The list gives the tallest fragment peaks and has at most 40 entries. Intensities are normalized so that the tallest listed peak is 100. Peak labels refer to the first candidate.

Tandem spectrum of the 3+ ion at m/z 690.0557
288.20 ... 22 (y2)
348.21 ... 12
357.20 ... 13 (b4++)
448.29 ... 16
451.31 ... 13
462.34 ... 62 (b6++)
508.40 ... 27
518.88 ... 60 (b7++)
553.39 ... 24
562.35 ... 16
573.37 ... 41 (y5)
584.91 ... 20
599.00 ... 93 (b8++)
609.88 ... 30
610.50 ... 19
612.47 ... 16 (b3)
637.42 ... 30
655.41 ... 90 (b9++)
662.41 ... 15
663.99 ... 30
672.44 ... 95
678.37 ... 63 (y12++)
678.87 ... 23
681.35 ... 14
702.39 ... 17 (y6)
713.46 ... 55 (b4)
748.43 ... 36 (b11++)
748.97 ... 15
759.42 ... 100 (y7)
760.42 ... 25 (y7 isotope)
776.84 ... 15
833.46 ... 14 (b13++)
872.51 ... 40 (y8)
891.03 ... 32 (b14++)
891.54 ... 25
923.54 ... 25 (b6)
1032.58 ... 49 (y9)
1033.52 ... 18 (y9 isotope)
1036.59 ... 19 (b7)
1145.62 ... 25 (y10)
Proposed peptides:
- (tmtpro)-HGLTPILC(cam)IGEGLDIR | 0.99
PTMs: a TMTpro tag on the N-terminus and carbamidomethylation on C8
Calculated mass: 2067.1471 Da
Precursor mass error: -0.9 ppm
Share of listed intensity explained: 68%
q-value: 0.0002
From protein: Triosephosphate isomerase (tpiA, A0A291Q5X7)
Species: Streptomyces formicae
Neutral mass: 2067.145 Da
Stretches of unproven order: H1-L3, P5-I6, G12-L13, I15-R16

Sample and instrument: The sample is from Streptomyces formicae. The sample: material: whole-cell biomass; medium: SFM agar; time: 5 days growth. The proteins were cleaved with trypsin. The measurements used Orbitrap Eclipse as the mass spectrometer and CID for fragmentation. Fragments were measured at unit resolution, so match them within 0.5 m/z.